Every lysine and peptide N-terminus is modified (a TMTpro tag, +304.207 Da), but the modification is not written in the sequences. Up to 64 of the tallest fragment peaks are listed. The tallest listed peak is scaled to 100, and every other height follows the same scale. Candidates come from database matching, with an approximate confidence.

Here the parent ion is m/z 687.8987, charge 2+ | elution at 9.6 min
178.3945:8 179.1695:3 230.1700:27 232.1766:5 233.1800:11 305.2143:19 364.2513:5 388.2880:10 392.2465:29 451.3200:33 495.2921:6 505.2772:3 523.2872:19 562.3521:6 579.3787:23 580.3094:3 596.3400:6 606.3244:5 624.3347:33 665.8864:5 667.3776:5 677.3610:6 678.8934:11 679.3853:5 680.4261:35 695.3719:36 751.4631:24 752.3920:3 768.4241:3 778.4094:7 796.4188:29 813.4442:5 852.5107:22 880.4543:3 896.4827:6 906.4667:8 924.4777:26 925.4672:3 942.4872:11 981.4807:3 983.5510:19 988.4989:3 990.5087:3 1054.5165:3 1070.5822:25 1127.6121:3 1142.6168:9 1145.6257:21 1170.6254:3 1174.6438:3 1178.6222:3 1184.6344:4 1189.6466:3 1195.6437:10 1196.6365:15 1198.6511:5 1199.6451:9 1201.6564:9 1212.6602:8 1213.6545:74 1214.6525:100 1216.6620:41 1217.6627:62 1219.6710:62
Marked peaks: 451.3200 y1 +K | 579.3787 y2 +Q | 680.4261 y3 +T | 751.4631 y4 +A | 852.5107 y5 +T | 983.5510 y6 +M | 392.2465 b1 +S | 523.2872 b2 +M | 624.3347 b3 +T | 695.3719 b4 +A | 796.4188 b5 +T | 924.4777 b6 +Q | 562.3521 y2-NH3 | 505.2772 b2-H2O | 606.3244 b3-H2O | 677.3610 b4-H2O | 778.4094 b5-H2O | 906.4667 b6-H2O | 364.2513 a1 | 495.2921 a2 | 596.3400 a3 | 667.3776 a4 | 768.4241 a5 | 896.4827 a6 | 678.8934 parent-H2O++ | 679.3853 parent-NH3++ | 305.2143 whole tag
Call: SMTATQK (confidence 0.99)
Modifications: only the fixed ones; Theoretical neutral mass: 1373.7834 Da; Mass error: -0.4 ppm; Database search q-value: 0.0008; Cleavage: one end was not made by the enzyme

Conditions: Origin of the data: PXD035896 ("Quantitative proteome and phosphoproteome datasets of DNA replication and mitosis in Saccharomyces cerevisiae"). Sample source (organism): Saccharomyces cerevisiae. Recorded for this sample: strain: W303; material: cells; genotype: wild type; medium: YEPD (yeast extract, peptone, glucose); method: TMT isobaric labelling. The proteins were cleaved with trypsin. The spectra were recorded with HCD fragmentation.